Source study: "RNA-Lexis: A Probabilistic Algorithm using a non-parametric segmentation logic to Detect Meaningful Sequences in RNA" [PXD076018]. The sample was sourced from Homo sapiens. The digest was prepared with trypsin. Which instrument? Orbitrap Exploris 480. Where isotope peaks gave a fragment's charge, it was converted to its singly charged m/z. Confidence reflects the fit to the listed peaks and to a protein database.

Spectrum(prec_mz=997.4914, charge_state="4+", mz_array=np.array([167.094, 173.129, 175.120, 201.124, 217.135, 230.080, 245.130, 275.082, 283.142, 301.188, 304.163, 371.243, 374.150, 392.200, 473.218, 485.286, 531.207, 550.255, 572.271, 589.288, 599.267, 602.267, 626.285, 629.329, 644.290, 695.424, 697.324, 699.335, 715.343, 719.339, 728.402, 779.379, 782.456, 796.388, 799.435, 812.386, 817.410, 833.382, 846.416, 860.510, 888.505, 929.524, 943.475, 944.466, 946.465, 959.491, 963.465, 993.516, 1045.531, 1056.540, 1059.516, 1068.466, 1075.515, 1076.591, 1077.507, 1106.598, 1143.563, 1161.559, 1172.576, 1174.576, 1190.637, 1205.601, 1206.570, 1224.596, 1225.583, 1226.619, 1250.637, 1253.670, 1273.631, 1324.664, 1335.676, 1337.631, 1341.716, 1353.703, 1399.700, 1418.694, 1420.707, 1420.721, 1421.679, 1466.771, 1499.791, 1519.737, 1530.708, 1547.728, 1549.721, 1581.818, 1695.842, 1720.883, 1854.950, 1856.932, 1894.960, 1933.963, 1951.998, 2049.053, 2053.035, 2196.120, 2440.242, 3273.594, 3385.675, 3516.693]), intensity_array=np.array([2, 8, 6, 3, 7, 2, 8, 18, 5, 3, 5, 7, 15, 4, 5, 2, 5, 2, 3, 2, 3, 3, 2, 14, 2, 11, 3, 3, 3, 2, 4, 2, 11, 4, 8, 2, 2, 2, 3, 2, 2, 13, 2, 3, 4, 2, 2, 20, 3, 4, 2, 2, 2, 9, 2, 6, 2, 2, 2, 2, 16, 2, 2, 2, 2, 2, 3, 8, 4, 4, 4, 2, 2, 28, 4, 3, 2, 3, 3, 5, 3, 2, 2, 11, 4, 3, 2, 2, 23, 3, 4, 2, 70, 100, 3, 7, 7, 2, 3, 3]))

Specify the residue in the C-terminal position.
That is arginine (R).

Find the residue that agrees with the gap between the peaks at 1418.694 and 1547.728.
Observed 129.034, residue mass 129.043, matched to glutamate (E).

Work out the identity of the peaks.
175.120 y1 +R
304.163 y2 +E
629.329 y5 +PVE
728.402 y6 +V
799.435 y7 +A
993.516 y8 +H[Carbamidomethyl]
1106.598 y9 +I
1253.670 y10 +F
1854.950 y15
1951.998 y16 +P
2049.053 y17 +P
2196.120 y18 +F
2440.242 y20 +PF
3385.675 y28
1856.932 y31^2+ +VVE
275.082 b2 +NC[Carbamidomethyl]
374.150 b3 +V
473.218 b4 +V
602.267 b5 +E
715.343 b6 +L
1418.694 b12
1547.728 b13 +E
1530.708 b13-NH3
1519.737 a13
217.135 internal PF-CO
245.130 internal PF
392.200 internal PFF
550.255 internal PPPEE
697.324 internal PPPEEF
699.335 internal PPEEFV

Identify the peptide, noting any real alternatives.
  NC[Carbamidomethyl]VVELNFGQKEEPFFPPPEEFVFIH[Carbamidomethyl]AVPVEER - high, 90%

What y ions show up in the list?
y1, y2, y5, y6, y7, y8, y9, y10, y15, y16, y17, y18, y20, y28 and y31.